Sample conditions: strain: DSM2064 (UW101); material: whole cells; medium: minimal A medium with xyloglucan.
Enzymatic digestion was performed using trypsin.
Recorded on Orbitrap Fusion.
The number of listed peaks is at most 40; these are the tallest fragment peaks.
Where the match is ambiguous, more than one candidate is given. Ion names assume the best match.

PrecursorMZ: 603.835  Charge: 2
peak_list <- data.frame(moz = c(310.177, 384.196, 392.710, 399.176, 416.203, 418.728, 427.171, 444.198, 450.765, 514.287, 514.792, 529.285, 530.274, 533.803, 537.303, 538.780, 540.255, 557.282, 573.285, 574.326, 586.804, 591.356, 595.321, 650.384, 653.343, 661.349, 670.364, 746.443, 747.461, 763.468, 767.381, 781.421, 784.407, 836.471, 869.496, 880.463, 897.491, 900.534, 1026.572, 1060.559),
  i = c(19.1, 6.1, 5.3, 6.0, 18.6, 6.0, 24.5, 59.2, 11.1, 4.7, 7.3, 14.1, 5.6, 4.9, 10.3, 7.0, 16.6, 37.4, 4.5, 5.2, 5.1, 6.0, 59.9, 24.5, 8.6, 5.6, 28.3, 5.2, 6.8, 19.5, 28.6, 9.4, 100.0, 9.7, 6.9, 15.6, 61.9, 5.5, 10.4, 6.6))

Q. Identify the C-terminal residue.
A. Residue: lysine (K).

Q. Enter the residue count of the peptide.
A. 10 residues.

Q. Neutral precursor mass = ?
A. Neutral mass: 1205.655 Da; formula: (m/z − 1.00728) × 2.

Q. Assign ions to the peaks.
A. y2 = 310.177 | y4 = 537.303 | y5 = 650.384 | y6 = 763.468 | b4 = 444.198 | b5 = 557.282 | b6 = 670.364 | b7 = 784.407 | b8 = 897.491 | b9 = 1060.559 | y6-NH3 = 746.443 | b5-NH3 = 540.255 | b6-NH3 = 653.343 | b7-NH3 = 767.381 | b8-NH3 = 880.463 | p-NH3^2 = 595.321

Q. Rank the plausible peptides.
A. QLDSLLNIYK 95%

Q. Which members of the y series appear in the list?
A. y2, y4, y5 and y6.

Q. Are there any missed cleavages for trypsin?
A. Missed sites: 0.

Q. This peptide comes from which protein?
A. Cytochrome c assembly protein (NU08_2323, A0A444VYS5, Flavobacterium anhuiense), residues 522 to 531.